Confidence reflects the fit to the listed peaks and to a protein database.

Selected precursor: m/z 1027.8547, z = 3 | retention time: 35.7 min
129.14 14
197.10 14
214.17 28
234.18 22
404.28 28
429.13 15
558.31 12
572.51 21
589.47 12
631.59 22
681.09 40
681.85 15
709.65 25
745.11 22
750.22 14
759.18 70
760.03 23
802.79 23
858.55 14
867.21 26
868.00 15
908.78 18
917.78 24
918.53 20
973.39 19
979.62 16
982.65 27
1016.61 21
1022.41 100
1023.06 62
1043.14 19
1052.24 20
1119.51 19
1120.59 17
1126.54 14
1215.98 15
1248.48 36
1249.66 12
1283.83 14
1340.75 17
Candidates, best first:
  GRPGPLGKESPGQVGVSETENSSQDALGLSK: 0.90
Modifications: none
Formula: C128H213N39O49
Matched intensity: 53%
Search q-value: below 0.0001
Protein: Liprin-alpha 1 (Ppfia1, B8QI33)
Position in protein: 851-881
Neutral mass: 3080.542 Da
Fragment matches:
759.18: b(16) 2+
681.09: b(14) 2+
1248.48: y(12)
404.28: y(4)
214.17: b(2)
867.21: b(18) 2+
709.65: b(15) 2+
917.78: b(19) 2+
802.79: b(17) 2+
234.18: y(2)
631.59: b(13) 2+
918.53: y(9)
1052.24: y(21) 2+
1043.14: y(21)-H2O 2+
1119.51: y(11)
1120.59: y(11) M+1
979.62: b(10)
197.10: b(2)-NH3
129.14: y(1)-H2O
1126.54: b(23) 2+
1249.66: y(12) M+1

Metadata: The sample comes from Mus musculus. The sample: strain: TX1072 female embryonic stem cell line or derived clone; material: embryonic stem cell nuclear extract; extract: anti-FLAG immunoprecipitation, on-bead digest. Protein digestion was performed with trypsin. Instrument: Orbitrap Fusion; fragmentation: HCD. MS2 resolution: low (0.5 m/z tolerance).